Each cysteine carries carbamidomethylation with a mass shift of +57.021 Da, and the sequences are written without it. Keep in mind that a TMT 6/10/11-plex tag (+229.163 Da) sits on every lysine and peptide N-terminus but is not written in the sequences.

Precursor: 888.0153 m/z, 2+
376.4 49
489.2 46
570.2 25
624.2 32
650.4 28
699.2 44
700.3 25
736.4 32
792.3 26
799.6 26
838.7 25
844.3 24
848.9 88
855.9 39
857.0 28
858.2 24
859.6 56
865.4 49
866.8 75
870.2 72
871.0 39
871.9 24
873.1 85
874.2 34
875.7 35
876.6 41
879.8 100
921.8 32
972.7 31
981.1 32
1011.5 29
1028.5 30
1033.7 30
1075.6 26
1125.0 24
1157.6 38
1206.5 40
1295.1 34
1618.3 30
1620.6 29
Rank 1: GGLIEVTEEELK (prob. 0.99)
Modified residues: only the fixed ones | Formula: C73[13C]8H137N15[15N]2O26 | Monoisotopic mass: 1774.0130 Da | Bonds covered: 6 of 11 | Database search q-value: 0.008 | Protein's organism: Mus musculus | Residues whose order the peaks leave open: G1-I4, V6-T7, E10-L11
Fragment assignments: 376.4 = y1, 489.2 = y2 or y6^2, 570.2 = b4, 699.2 = b5, 700.3 = b5+i, 876.6 = y5, 879.8 = prec-NH3^2, 1028.5 = b8, 1157.6 = b9

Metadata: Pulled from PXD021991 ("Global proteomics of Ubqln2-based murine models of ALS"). Organisms in this study: Homo sapiens and Mus musculus. Sample details: material: hippocampus; tmt channels: Ubqln2 knockout and wild type littermates mixed; method: TMT10-plex SPS-MS3, Orbitrap Fusion; fraction: 11. Peptides were generated by digestion with trypsin. Peptide fragmentation: CID. Fragment tolerance: 0.5 m/z.